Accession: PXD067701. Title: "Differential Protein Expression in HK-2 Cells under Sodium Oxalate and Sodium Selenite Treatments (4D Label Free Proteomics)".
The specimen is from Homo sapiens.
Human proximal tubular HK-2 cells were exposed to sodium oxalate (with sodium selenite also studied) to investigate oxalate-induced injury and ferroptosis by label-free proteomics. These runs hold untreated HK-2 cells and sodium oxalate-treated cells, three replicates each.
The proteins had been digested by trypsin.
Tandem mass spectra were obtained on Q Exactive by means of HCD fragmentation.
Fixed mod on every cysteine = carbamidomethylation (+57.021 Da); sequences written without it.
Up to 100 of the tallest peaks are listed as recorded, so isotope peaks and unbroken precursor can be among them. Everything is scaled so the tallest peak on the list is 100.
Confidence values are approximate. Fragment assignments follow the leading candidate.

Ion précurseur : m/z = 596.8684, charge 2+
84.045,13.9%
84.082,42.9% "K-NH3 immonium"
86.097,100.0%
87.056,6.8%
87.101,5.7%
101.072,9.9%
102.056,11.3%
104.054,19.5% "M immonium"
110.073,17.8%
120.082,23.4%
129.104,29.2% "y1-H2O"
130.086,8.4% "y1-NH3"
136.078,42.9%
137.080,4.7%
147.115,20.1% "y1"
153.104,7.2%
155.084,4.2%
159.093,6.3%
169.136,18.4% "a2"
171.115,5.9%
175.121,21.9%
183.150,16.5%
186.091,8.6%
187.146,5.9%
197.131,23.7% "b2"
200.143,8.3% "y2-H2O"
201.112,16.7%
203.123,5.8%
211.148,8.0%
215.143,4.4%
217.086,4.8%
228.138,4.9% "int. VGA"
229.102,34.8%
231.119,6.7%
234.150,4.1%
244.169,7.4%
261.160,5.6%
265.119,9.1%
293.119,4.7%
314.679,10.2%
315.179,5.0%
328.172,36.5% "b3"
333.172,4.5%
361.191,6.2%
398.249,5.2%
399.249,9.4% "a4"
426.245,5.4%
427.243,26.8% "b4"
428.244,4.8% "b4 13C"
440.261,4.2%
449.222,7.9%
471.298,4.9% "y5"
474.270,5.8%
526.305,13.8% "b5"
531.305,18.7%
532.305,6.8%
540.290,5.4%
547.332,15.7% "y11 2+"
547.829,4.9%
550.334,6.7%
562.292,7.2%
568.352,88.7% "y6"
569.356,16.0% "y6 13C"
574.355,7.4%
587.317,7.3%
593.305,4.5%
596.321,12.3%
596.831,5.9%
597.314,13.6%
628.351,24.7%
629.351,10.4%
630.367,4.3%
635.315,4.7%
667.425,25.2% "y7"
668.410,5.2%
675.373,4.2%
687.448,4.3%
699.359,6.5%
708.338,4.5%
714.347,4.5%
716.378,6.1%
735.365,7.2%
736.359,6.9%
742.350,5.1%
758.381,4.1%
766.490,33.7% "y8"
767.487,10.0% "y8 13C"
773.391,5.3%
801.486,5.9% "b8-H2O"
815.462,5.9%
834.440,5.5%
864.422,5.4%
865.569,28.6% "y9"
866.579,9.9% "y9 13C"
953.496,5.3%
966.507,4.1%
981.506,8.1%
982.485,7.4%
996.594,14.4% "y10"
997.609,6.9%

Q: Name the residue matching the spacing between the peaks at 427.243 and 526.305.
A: They sit 99.062 apart, and that matches valine (V) (residue mass 99.068).

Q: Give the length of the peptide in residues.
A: A total of 12 residues.

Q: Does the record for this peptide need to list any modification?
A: No modification to report.

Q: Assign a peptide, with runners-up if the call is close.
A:
1. VPMVVVPPVGAK, probability 99%

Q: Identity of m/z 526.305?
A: Peak at m/z 526.305, assigned b5: the first 5 residues (VPMVV), charge 1+.

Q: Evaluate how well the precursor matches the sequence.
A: Expected m/z 596.8598; deviation +14.5 ppm.